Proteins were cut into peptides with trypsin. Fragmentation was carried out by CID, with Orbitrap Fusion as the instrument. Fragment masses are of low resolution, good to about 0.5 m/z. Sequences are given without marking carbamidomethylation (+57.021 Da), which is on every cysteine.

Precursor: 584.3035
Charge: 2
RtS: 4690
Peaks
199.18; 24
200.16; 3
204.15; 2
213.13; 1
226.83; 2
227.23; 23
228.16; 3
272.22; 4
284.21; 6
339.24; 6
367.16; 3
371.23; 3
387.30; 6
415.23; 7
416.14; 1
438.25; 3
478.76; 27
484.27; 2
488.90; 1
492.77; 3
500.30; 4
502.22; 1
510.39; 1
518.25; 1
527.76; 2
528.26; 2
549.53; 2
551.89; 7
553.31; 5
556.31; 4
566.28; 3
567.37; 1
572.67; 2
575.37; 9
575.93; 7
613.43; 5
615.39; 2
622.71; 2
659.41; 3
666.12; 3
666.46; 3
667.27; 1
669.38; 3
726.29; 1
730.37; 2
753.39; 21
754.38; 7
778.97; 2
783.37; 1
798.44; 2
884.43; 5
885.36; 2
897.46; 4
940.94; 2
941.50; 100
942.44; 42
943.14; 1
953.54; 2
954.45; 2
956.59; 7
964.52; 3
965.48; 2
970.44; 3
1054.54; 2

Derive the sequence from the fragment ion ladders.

The precursor at m/z 584.3035 with charge 2+ has a neutral mass of 1166.592 Da.

Stepping through the y ions from the C-terminus, beginning from water plus a proton (19.018):
y2 204.15: +185.13 = possibly A + N, or G + K/Q
y3 367.16: +163.01 = Y
y4 438.25: +71.09 = A
y5 553.31: +115.06 = D
y6 666.46: +113.15 = L/I
y7 753.39: +86.93 = S
y8 884.43: +131.04 = M
y9 941.50: +57.07 = G
y10 1054.54: +113.04 = L/I
Whole peptide (MH+) minus the last y ion: 113.06 = L/I

b series, N-terminal end first, starting from the mass of a proton (1.007):
b2 227.23: +226.22 = possibly E + P, or L/I + L/I
b3 284.21: +56.98 = G
b4 415.23: +131.02 = M
b6 615.39: +200.16 = possibly A + E, or L/I + S, or T + V
b7 730.37: +114.98 = D
b9 964.52: +234.15 = possibly A + Y, or F + S, or H + P, or M(+15.99) + S
From the final b ion to the whole peptide (MH+ minus water): 185.07 = possibly A + N, or G + K/Q

These singly charged ions give only part of the sequence: LLGMSLDAY(185.13 Da). Each L may be isoleucine.

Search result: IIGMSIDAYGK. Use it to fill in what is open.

Gap 185.13 -> GK (185.116)
Calculated mass 1166.601 Da; observed 1166.592 Da.

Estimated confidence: 0.99
Peaks accounted for: 204.15 y2 | 367.16 y3 | 438.25 y4 | 553.31 y5 | 666.46 y6 | 753.39 y7 | 884.43 y8 | 941.50 y9 | 1054.54 y10 | 227.23 b2 | 284.21 b3 | 415.23 b4 | 615.39 b6 | 730.37 b7 | 964.52 b9 | 199.18 a2 | 387.30 a4 | 575.37 precursor-H2O²⁺ | 416.14 b4 isotope | 667.27 y6 isotope | 754.38 y7 isotope | 885.36 y8 isotope | 942.44 y9 isotope | 965.48 b9 isotope